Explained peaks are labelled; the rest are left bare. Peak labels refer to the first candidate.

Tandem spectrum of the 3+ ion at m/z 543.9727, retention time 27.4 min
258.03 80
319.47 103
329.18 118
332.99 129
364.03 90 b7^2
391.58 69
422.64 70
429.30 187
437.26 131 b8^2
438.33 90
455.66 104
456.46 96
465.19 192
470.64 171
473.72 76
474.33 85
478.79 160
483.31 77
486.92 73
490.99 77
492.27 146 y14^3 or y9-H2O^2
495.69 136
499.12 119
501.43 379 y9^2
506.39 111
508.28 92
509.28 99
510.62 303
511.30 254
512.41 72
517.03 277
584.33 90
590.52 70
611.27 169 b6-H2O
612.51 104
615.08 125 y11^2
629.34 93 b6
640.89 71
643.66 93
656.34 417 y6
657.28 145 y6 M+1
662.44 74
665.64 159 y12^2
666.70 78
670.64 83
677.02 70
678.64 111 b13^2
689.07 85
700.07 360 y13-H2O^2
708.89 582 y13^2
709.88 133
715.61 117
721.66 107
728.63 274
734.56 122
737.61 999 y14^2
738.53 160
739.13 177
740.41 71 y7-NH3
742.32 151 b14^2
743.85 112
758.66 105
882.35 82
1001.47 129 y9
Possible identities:
  (+57.02)-VGSTKVPM(+15.99)TPGVKQK: 65%
  another sequence or form: 35%
Measured neutral mass: 1628.896 Da

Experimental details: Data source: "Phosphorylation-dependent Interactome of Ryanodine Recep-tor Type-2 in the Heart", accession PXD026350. Organism: Mus musculus. Recorded for this sample: material: heart ventricle lysate. Digestion of the proteins employed trypsin. Instrument = LTQ Orbitrap Discovery; fragmentation = CID. Fragment m/z values are accurate only to about 0.5.